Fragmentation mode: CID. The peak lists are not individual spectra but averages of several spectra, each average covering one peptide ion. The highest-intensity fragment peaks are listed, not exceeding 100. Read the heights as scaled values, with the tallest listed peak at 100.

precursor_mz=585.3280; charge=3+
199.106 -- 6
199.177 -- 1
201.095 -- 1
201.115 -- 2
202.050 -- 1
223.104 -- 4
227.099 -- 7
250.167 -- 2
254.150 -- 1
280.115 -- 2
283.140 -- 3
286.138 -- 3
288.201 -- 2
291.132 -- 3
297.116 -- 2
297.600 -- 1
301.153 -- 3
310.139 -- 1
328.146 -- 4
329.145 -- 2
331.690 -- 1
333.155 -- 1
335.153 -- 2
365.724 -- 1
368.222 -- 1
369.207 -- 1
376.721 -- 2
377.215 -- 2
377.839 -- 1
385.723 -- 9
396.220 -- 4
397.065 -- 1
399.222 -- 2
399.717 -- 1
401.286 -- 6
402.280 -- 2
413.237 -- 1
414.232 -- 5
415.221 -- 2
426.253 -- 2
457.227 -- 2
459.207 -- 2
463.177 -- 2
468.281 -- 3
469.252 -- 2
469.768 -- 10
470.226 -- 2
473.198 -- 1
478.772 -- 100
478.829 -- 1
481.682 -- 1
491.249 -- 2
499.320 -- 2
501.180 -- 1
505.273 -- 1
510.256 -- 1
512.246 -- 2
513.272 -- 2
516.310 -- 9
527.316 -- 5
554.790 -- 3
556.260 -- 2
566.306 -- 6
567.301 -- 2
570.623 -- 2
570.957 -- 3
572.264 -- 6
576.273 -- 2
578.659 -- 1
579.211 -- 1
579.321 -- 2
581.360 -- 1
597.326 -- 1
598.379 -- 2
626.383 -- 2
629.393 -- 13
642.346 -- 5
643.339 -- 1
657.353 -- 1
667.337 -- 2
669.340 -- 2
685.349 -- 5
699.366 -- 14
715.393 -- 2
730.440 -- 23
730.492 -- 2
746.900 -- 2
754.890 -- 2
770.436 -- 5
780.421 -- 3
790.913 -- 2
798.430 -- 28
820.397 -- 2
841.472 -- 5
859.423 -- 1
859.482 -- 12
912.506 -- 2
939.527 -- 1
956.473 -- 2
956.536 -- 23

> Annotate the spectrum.
199.106 → b(4)-NH3^2+
227.099 → int PE
254.150 → int GVP
283.140 → b(3)-H2O
286.138 → int IDG
288.201 → y(2)
310.139 → int PET-H2O
328.146 → int PET
329.145 → int PET M+1
365.724 → y(6)^2+
396.220 → b(4)-H2O
399.222 → int LIDG
399.717 → b(8)^2+
401.286 → y(3)
414.232 → b(4)
459.207 → int ETLD
469.768 → y(8)-H2O^2+
478.772 → y(8)^2+
499.320 → a(5)
516.310 → y(4)
527.316 → b(5)
556.260 → int PETLD
579.321 → precursor-H2O^3+
629.393 → y(5)
642.346 → b(6)
643.339 → b(6) M+1
669.340 → int PETLDL
699.366 → b(7)
730.440 → y(6)
770.436 → a(8)
780.421 → b(8)-H2O
798.430 → b(8)
841.472 → y(7)-H2O
859.482 → y(7)
956.536 → y(8)

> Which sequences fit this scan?
GDKLIDGVPETLDLLR
Match confidence: firm

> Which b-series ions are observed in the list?
b4, b5, b6, b7 and b8.

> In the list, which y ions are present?
y2, y3, y4, y5, y6, y7 and y8.